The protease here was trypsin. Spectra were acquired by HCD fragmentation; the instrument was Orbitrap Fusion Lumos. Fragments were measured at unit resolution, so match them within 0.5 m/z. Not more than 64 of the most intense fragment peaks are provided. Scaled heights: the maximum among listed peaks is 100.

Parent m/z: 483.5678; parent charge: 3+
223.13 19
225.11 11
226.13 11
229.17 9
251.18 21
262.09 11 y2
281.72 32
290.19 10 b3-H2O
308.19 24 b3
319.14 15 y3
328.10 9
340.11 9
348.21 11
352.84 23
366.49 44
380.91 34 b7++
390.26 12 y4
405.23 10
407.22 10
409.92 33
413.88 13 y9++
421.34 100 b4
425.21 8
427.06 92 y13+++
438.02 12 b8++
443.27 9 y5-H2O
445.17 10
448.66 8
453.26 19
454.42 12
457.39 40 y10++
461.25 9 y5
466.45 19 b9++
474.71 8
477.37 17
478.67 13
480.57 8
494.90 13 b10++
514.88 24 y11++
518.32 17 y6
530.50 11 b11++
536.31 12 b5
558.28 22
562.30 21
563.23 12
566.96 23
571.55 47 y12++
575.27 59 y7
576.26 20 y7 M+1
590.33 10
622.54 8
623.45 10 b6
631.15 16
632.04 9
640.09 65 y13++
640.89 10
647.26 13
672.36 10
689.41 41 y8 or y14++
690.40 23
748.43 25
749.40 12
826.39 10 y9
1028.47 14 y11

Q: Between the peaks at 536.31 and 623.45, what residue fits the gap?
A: The observed gap, 87.14, agrees with the residue mass of serine (S), 87.03.

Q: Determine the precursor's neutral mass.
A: (m/z − 1.00728) × 3 = 1447.682 Da.

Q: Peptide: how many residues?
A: Length: 15 residues.

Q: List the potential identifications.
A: AVHLDSHNGGAAGDK - 99%

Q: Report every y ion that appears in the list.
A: y2, y3, y4, y5, y6, y7, y9, y10, y11, y12 and y13.

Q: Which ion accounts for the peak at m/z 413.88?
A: Ion y9++ is the peak at m/z 413.88: the last 9 residues (HNGGAAGDK), charge 2+.

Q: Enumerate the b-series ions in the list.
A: b3, b4, b5, b6, b7, b8, b9, b10 and b11.